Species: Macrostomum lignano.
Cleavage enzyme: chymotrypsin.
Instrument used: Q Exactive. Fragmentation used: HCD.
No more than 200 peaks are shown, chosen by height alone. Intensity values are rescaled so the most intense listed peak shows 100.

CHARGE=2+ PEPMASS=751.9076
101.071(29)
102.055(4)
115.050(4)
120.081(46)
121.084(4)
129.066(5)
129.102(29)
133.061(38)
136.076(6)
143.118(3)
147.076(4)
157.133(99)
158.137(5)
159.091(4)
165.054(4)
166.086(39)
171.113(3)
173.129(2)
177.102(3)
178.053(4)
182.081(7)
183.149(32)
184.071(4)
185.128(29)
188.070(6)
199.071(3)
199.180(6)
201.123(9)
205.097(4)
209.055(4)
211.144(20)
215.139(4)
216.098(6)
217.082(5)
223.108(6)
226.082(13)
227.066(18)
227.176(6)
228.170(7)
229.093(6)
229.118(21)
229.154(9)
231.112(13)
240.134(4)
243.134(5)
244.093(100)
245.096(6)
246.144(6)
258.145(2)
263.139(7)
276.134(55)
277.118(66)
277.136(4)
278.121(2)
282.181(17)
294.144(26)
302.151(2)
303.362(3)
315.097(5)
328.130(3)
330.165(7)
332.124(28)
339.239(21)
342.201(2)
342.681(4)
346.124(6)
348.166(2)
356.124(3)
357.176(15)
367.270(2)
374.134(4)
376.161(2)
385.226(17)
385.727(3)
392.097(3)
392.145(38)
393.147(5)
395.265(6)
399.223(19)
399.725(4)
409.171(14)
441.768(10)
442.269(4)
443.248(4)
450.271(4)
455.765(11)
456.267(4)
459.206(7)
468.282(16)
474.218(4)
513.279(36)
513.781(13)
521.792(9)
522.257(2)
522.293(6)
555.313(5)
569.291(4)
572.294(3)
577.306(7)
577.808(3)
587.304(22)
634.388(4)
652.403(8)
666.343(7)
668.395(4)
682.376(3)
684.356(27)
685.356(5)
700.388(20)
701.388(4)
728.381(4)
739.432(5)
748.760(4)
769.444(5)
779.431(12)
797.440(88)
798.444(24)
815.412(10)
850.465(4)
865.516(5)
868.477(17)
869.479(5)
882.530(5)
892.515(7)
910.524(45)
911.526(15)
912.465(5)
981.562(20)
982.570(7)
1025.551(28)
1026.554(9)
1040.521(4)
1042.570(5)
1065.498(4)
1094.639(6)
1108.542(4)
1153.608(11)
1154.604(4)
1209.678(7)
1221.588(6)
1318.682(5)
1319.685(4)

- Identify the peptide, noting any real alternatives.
  ALPIKESEIIDQF, near certain, 99%

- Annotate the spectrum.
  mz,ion
157.13,a2
277.12,y2-NH3
276.13,y2-H2O
120.08,immonium F
166.09,y1
392.15,y3-NH3
101.07,immonium Q
185.13,b2
684.36,int PIKESE
294.14,y2
339.24,int PIK
981.56,b9
282.18,b3
868.48,b8
468.28,int PIKE
357.18,int IDQ
409.17,y3
652.40,b6
459.21,int ESEI
982.57,b9 13C
1209.68,b11
330.17,int SEI
1094.64,b10
395.27,b4
346.12,int ESE
555.31,int PIKES
1318.68,y11
869.48,b8 13C
393.15,y3-NH3 13C
685.36,int PIKESE 13C
739.43,b7
158.14,a2 13C
102.06,immonium E
850.47,b8-H2O
474.22,int KESE
1319.69,y11 13C
1108.54,y9
443.25,int SEII
121.08,immonium F 13C
277.14,y2-H2O 13C
634.39,b6-H2O
522.26,y4
342.20,int IID
367.27,a4
278.12,y2-NH3 13C

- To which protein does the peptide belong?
  Small ribosomal subunit protein uS5 (A0A1I8HXS2), residues 81 to 93; it is shared, with other genes numbering 9.

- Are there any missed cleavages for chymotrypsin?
  None.

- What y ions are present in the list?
  y1, y2, y3, y4, y9 and y11.

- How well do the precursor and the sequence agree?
  By calculation the m/z is 751.9087, which means an error of -1.4 ppm.